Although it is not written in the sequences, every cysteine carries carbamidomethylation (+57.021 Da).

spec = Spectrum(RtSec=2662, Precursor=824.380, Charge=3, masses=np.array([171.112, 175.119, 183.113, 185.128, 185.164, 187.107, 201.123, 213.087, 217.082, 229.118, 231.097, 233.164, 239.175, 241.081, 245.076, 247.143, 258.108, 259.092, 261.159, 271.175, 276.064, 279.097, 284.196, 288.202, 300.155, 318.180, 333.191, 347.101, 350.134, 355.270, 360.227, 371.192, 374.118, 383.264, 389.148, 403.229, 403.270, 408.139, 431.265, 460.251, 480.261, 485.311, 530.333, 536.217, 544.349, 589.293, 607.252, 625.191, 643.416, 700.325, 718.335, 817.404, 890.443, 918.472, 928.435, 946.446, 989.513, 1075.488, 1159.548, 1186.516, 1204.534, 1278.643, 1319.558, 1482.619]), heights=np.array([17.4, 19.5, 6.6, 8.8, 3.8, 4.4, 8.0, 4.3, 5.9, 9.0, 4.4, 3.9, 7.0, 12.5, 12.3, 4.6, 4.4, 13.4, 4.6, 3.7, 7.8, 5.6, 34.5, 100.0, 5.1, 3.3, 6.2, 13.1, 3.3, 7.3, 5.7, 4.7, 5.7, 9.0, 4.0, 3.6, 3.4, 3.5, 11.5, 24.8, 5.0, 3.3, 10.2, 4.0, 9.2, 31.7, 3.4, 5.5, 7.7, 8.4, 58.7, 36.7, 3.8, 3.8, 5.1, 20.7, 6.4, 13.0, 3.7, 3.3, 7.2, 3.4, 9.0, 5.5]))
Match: VALVFLCDAYDEEEVEEGDIR
Reliability: high, 99%
PTMs: only the fixed ones; Elemental formula: C107H163N25O40S; Intensity explained: 86%; Cleavages seen: 18 of 20; From protein: Glycine--tRNA ligase (glyQS, A3DF15); Protein positions: 338-358; Organism: Acetivibrio thermocellus; Observed mass: 2470.118 Da; Order taken from the database: V1-A2, C7-D8
What each peak is: 171.112 -> b2, 175.119 -> y1, 185.128 -> internal-AL, 201.123 -> internal-EV-CO, 217.082 -> internal-DE-CO, 229.118 -> internal-EV, 231.097 -> internal-EE-CO, 233.164 -> internal-FL-CO, 241.081 -> internal-EE-H2O, 245.076 -> internal-DE, 247.143 -> internal-VF, 259.092 -> internal-EE, 261.159 -> internal-FL, 271.175 -> y2-NH3, 276.064 -> internal-CD, 279.097 -> internal-YD, 284.196 -> b3, 288.202 -> y2, 347.101 -> internal-CDA, 350.134 -> internal-DAY, 355.270 -> a4, 360.227 -> internal-LVF, 374.118 -> internal-DEE, 383.264 -> b4, 389.148 -> internal-LCD, 403.229 -> y3, 408.139 -> internal-YDE, 431.265 -> internal-ALVF, 460.251 -> y4, 530.333 -> b5, 536.217 -> internal-FLCD, 589.293 -> y5, 643.416 -> b6, 700.325 -> y6-H2O, 718.335 -> y6, 817.404 -> y7, 918.472 -> b8, 928.435 -> y8-H2O, 946.446 -> y8, 989.513 -> b9, 1075.488 -> y9, 1204.534 -> y10, 1319.558 -> y11, 1482.619 -> y12

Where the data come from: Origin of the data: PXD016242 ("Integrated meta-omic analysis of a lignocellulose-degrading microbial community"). Recorded for this sample: organism: SEM1b microbial consortium (Ruminiclostridium thermocellum, Coprothermobacter proteolyticus, Methanothermobacter thermautotrophicus and others); material: cells from culture; medium: spruce cellulose medium; time: 18 h. Enzyme: trypsin. MS2 spectra: HCD, acquired on Q Exactive.